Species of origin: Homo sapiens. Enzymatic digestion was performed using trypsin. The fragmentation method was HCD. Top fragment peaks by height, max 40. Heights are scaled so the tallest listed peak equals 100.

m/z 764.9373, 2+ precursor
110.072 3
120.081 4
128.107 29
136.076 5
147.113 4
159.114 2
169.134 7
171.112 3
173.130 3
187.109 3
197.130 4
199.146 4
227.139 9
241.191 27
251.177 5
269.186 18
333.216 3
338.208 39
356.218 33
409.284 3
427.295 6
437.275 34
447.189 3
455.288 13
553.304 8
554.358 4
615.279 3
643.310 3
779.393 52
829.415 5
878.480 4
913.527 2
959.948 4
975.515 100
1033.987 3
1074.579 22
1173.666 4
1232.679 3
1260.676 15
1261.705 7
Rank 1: [+42.0106]-LLSVVPVPEGYSVK (confidence 99%)
Modified residues: acetylation on the N-terminus | Calculated mass: 1527.8548 Da | Error: +3.4 ppm | Share of listed intensity explained: 89% | Cleavages seen: 8 of 13 | Taxon: Homo sapiens | Residues whose order the peaks leave open: L1-L2, P6-V7, P8-E9, G10-Y11, S12-V13
Annotated peaks: 147.113 y1, 333.216 y3, 553.304 y5, 779.393 y7, 975.515 y9, 1074.579 y10, 1173.666 y11, 1260.676 y12, 269.186 b2, 356.218 b3, 455.288 b4, 554.358 b5, 251.177 b2-H2O, 338.208 b3-H2O, 437.275 b4-H2O, 128.107 a1, 241.191 a2, 427.295 a4, 159.114 int(SV-CO), 169.134 int(VP-CO), 187.109 int(SV), 197.130 int(VP), 199.146 int(VV), 447.189 int(PEGY), 643.310 int(PVPEGY), 136.076 imm Y